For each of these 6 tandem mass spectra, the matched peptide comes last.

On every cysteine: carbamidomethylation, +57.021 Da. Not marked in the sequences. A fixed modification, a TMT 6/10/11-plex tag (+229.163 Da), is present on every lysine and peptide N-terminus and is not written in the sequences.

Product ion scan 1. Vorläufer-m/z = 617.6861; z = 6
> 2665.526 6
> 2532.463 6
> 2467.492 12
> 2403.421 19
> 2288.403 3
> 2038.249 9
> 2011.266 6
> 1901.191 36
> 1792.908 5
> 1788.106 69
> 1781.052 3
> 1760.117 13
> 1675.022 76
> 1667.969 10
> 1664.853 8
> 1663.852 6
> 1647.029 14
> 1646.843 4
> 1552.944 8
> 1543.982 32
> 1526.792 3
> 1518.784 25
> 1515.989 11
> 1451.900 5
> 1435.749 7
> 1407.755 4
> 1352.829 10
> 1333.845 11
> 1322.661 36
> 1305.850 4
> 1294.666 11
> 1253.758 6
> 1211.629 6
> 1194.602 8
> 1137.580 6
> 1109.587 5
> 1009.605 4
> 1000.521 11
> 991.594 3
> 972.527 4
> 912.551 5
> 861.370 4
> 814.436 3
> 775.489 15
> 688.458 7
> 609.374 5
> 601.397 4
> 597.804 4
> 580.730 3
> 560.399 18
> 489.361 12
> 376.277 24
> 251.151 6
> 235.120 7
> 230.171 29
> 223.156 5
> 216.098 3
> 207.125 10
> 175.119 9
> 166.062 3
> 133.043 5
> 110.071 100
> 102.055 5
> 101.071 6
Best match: SKTSNKPLMIIHHLDECPHSQALK (99%)
Explained peaks:
376.277 → y1
489.361 → y2
560.399 → y3
688.458 → y4
775.489 → y5
912.551 → y6
1009.605 → y7
1526.792 → y11
1663.852 → y12
1333.845 → b6
1543.982 → b8
1675.022 → b9
1788.106 → b10
1901.191 → b11
2038.249 → b12
2288.403 → b14
2403.421 → b15
2532.463 → b16
991.594 → y7-H2O
1305.850 → a6
1515.989 → a8
1647.029 → a9
1760.117 → a10
207.125 → internal PH-CO
216.098 → internal SQ
223.156 → internal IH-CO
235.120 → internal PH
251.151 → internal IH
101.071 → imm(Q)
102.055 → imm(E)
110.071 → imm(H)
133.043 → imm(C(cam))
230.171 → whole tag
1664.853 → y12 M+1

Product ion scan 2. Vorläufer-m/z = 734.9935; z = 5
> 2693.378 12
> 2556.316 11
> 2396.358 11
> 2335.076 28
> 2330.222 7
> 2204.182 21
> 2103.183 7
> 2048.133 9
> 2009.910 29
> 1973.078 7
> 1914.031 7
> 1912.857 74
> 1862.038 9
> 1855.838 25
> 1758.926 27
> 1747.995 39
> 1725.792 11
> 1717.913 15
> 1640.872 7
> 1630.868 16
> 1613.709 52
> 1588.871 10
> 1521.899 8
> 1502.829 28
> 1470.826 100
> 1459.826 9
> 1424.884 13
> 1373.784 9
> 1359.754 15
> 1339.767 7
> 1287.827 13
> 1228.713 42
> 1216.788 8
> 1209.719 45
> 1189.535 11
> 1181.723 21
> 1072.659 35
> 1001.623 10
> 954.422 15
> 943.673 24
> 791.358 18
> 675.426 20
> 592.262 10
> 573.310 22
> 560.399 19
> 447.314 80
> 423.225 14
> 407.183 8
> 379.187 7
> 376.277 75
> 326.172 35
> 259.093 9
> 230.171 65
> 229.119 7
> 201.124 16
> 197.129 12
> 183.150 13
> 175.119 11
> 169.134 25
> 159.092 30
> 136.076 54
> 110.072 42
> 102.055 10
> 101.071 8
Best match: EKVWAHYEEQPVEEVMPVLEEKER (90%)
Explained peaks:
175.119 → y1
1228.713 → y8
1359.754 → y9
1001.623 → b4
1072.659 → b5
1209.719 → b6
1630.868 → b9
1758.926 → b10
1181.723 → a6
326.172 → internal PVE
101.071 → imm(Q)
102.055 → imm(E)
110.072 → imm(H)
136.076 → imm(Y)
159.092 → imm(W)
230.171 → whole tag

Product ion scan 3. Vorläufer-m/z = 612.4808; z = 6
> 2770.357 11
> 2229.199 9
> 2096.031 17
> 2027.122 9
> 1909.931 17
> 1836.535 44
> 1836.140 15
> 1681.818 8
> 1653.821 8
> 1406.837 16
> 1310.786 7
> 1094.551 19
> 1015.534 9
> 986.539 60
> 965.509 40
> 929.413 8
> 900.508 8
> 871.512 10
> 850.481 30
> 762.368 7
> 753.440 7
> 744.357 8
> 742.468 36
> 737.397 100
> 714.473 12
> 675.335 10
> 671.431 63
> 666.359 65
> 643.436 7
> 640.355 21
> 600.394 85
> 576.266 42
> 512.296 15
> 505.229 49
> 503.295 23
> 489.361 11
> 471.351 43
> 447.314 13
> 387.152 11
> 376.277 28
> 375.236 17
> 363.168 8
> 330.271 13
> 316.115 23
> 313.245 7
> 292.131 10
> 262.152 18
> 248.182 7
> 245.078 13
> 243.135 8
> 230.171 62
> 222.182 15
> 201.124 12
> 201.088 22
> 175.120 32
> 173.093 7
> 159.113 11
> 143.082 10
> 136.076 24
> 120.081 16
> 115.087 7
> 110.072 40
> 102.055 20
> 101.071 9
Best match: CDAVSVLEKEHDYRDEHLDFIQSHLR (90%)
Explained peaks:
175.120 → y1
512.296 → y4
640.355 → y5
753.440 → y6
900.508 → y7
1015.534 → y8
505.229 → b2
576.266 → b3
675.335 → b4
762.368 → b5
2770.357 → b19
744.357 → b5-H2O
600.394 → internal LEK
101.071 → imm(Q)
102.055 → imm(E)
110.072 → imm(H)
120.081 → imm(F)
136.076 → imm(Y)
230.171 → whole tag

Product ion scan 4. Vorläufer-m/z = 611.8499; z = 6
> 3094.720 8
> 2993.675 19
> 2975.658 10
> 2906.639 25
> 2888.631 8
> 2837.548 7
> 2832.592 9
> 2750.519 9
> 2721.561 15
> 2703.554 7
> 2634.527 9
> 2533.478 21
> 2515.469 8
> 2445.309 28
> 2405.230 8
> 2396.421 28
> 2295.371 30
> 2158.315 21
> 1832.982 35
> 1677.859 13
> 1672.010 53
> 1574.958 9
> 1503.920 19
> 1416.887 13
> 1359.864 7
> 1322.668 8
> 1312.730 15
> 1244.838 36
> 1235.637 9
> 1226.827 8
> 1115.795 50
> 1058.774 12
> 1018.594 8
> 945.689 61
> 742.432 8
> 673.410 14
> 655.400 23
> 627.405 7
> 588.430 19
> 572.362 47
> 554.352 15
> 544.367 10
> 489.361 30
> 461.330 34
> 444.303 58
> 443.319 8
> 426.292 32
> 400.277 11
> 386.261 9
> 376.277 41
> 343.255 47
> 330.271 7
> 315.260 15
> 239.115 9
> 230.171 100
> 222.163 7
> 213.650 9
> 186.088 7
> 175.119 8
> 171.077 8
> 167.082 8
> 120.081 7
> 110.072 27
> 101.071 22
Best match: LTQTSGQSTHTHKEPASGDEGIKVLK (99%)
Explained peaks:
376.277 → y1
489.361 → y2
588.430 → y3
945.689 → y4
1058.774 → y5
1115.795 → y6
1244.838 → y7
1359.864 → y8
1416.887 → y9
1503.920 → y10
1574.958 → y11
1672.010 → y12
2158.315 → y14
2295.371 → y15
2396.421 → y16
2533.478 → y17
2634.527 → y18
2721.561 → y19
2906.639 → y21
2993.675 → y22
3094.720 → y23
343.255 → b1
444.303 → b2
572.362 → b3
673.410 → b4
1226.827 → y7-H2O
2515.469 → y17-H2O
2703.554 → y19-H2O
2832.592 → y20-NH3
2888.631 → y21-H2O
2975.658 → y22-H2O
426.292 → b2-H2O
554.352 → b3-H2O
655.400 → b4-H2O
742.432 → b5-H2O
2405.230 → b19-NH3
315.260 → a1
544.367 → a3
186.088 → internal GQ
239.115 → internal TH
101.071 → imm(Q)
110.072 → imm(H)
230.171 → whole tag

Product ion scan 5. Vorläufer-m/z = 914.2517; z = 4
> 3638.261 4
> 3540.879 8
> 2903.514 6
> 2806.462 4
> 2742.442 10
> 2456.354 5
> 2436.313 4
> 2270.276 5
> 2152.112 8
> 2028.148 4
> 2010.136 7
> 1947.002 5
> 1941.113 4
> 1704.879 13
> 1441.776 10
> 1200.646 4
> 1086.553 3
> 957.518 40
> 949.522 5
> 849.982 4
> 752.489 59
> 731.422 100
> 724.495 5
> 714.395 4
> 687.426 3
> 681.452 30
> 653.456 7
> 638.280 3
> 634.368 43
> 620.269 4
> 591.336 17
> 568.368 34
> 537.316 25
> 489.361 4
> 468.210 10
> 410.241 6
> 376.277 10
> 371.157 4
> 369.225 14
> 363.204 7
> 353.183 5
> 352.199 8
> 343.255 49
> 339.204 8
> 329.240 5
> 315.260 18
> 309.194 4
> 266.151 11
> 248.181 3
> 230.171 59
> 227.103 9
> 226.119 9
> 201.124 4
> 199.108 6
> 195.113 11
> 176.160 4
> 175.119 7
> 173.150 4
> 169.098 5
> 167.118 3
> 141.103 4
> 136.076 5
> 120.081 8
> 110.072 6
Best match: IPQLAPPASDSTVTKLDFDLEPEPPPAPPR (90%)
Explained peaks:
175.119 → y1
369.225 → y3
537.316 → y5
634.368 → y6
731.422 → y7
957.518 → y9
1086.553 → y10
343.255 → b1
568.368 → b3
681.452 → b4
752.489 → b5
352.199 → y3-NH3
714.395 → y7-NH3
315.260 → a1
653.456 → a4
724.495 → a5
141.103 → internal AP-CO
167.118 → internal PP-CO
169.098 → internal AP
195.113 → internal PP
199.108 → internal EP-CO
201.124 → internal TV
226.119 → internal PQ
227.103 → internal EP
266.151 → internal APP
339.204 → internal PQL
353.183 → internal PPAS
363.204 → internal PPPA
371.157 → internal PASD
410.241 → internal PQLA
468.210 → internal PPASD
687.426 → internal TKLD
120.081 → imm(F)
230.171 → whole tag

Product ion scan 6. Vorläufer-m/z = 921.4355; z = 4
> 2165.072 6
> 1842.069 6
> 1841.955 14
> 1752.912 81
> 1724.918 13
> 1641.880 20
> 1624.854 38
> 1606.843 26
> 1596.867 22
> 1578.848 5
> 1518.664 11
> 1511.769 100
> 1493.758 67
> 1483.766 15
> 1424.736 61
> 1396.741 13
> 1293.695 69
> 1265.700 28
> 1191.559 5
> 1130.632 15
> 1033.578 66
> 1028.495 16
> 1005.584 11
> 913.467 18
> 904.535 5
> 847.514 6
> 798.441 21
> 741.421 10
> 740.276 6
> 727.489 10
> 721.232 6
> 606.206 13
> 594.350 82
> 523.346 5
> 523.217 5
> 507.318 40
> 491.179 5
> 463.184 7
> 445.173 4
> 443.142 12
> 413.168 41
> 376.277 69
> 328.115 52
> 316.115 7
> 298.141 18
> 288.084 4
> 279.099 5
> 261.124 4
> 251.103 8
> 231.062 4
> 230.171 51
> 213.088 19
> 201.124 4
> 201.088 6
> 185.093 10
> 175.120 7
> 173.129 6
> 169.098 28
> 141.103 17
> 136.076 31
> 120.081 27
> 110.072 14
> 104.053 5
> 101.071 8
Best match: MEKGEPYMSIQPAEDPDDYDDGFSMK (99%)
Explained peaks:
376.277 → y1
507.318 → y2
594.350 → y3
741.421 → y4
798.441 → y5
913.467 → y6
1028.495 → y7
1191.559 → y8
1518.664 → y11
847.514 → b3
904.535 → b4
1033.578 → b5
1130.632 → b6
1293.695 → b7
1424.736 → b8
1511.769 → b9
1624.854 → b10
1752.912 → b11
2165.072 → b15
1493.758 → b9-H2O
1606.843 → b10-H2O
1005.584 → a5
1265.700 → a7
1396.741 → a8
1483.766 → a9
1596.867 → a10
1724.918 → a11
141.103 → internal PA-CO
169.098 → internal PA
173.129 → internal SI-CO
185.093 → internal DP-CO
201.088 → internal AE
201.124 → internal SI
213.088 → internal DP
231.062 → internal DD
251.103 → internal DY-CO
261.124 → internal PY
279.099 → internal DY
288.084 → internal DDG
298.141 → internal PAE
316.115 → internal AED
328.115 → internal DPD
413.168 → internal PAED
443.142 → internal DPDD
491.179 → internal PDDY
606.206 → internal PDDYD
721.232 → internal PDDYDD
101.071 → imm(Q)
104.053 → imm(M)
120.081 → imm(F)
136.076 → imm(Y)
230.171 → whole tag

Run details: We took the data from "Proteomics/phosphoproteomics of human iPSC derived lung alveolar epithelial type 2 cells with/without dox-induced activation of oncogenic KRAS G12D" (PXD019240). The analysed material came from Homo sapiens. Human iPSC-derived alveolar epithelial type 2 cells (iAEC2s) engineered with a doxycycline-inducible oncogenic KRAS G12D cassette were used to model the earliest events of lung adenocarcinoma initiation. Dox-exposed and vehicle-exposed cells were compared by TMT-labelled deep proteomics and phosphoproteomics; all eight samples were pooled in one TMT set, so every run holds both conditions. Enzymatic digestion was performed using trypsin. The instrument used was Q Exactive HF-X. Peaks come from MaxQuant's processed lists, in which most multiply charged fragments are given as 1+.